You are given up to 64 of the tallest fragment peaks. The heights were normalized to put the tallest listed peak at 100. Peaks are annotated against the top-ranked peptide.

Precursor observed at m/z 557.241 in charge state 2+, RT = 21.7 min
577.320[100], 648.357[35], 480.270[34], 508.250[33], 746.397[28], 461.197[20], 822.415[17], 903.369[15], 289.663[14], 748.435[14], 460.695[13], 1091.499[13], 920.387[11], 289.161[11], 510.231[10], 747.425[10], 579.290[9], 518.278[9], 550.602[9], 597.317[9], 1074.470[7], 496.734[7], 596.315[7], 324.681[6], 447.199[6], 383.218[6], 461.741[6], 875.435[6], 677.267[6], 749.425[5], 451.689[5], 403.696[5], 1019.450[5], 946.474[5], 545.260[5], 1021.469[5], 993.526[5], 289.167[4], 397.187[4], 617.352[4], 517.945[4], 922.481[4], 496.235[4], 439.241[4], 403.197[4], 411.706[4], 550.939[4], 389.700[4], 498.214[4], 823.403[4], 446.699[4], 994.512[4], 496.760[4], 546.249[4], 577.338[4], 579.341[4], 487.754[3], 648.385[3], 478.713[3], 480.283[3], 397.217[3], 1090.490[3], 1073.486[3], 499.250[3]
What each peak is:
518.278  y4
617.352  y5
746.397  y6
875.435  y7
946.474  y8
498.214  b5-H3PO4
508.250  precursor-H3PO4++
Suggested sequence: S(ph)AEEVEEIK, probable
Mods: phosphorylation on S1
Monoisotopic mass: 1112.4639 Da
Share of listed intensity explained: 14%
Cleavages seen: 5 of 8
Organism: Homo sapiens
Observed mass: 1112.467 Da
Order not shown by the fragments: E6-K9

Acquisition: The analysed material came from Homo sapiens. Sample conditions: strain: HEK293T; material: cell lysate; extract: TiO2 phosphopeptide enrichment. Digestion: trypsin.